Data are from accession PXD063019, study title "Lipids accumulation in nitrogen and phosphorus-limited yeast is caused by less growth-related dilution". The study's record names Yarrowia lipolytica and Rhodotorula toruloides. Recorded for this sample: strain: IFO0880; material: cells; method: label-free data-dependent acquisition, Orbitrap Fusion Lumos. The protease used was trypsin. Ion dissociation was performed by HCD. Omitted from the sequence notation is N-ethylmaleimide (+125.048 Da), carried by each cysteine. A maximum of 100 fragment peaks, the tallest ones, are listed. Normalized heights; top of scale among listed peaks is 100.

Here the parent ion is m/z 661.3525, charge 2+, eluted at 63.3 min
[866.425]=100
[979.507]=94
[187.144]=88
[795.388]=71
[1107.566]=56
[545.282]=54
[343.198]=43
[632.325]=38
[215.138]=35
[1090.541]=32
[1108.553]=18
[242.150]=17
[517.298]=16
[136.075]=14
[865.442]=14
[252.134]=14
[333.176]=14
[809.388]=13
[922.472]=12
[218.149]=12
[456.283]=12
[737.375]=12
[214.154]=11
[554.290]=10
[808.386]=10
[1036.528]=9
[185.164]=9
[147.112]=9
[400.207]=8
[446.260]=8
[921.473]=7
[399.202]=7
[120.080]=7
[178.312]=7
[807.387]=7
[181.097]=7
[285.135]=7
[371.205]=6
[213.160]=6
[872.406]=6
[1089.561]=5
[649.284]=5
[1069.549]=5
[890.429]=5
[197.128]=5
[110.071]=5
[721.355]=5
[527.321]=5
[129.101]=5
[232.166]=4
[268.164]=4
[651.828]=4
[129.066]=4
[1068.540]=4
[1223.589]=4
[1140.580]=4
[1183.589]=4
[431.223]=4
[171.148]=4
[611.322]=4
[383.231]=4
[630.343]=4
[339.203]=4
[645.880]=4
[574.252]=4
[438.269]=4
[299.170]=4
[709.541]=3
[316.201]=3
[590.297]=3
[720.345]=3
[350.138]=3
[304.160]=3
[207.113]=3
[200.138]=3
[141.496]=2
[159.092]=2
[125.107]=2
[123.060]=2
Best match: TLQLAYDALDAK (99%)
Calculated monoisotopic mass: 1320.6925 Da
Precursor error: -1.6 ppm
Residues the ladder does not order: T1-L2
Fragment ions: [(147.112, "y1"), (218.149, "y2"), (333.176, "y3"), (446.260, "y4"), (517.298, "y5"), (632.325, "y6"), (795.388, "y7"), (866.425, "y8"), (979.507, "y9"), (1107.566, "y10"), (554.290, "y10²⁺"), (215.138, "b2"), (343.198, "b3"), (456.283, "b4"), (527.321, "b5"), (129.101, "y1-H2O"), (200.138, "y2-H2O"), (1089.561, "y10-H2O"), (1090.541, "y10-NH3"), (545.282, "y10-H2O²⁺"), (197.128, "b2-H2O"), (438.269, "b4-H2O"), (187.144, "a2"), (214.154, "internal-LQ-CO"), (242.150, "internal-LQ"), (136.075, "Imm-Y")]